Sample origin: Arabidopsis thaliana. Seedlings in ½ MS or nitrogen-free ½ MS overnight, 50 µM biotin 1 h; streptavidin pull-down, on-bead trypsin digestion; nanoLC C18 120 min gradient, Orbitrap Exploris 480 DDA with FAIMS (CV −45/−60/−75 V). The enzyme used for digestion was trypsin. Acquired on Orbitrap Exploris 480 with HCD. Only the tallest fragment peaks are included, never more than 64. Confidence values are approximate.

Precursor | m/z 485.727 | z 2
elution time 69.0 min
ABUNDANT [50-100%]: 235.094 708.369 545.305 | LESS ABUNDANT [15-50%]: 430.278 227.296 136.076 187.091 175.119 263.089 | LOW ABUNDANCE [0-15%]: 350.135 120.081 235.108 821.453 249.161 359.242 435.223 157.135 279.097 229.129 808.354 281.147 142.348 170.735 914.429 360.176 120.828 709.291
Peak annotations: 136.076 [imm. Y]; 175.119 [y1]; 229.129 [y2-NH3]; 235.094 [a2]; 263.089 [b2]; 279.097 [int(YD)]; 350.135 [int(YDA)]; 359.242 [y3]; 430.278 [y4]; 545.305 [y5]; 708.369 [y6]; 821.453 [y7]
Proposed peptide: C(+45.99)LYDAIAR, probability 0.99
Calculated mass: 969.4412 Da
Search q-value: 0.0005
Neutral mass: 969.439 Da
Residues the ladder does not order: I6-A7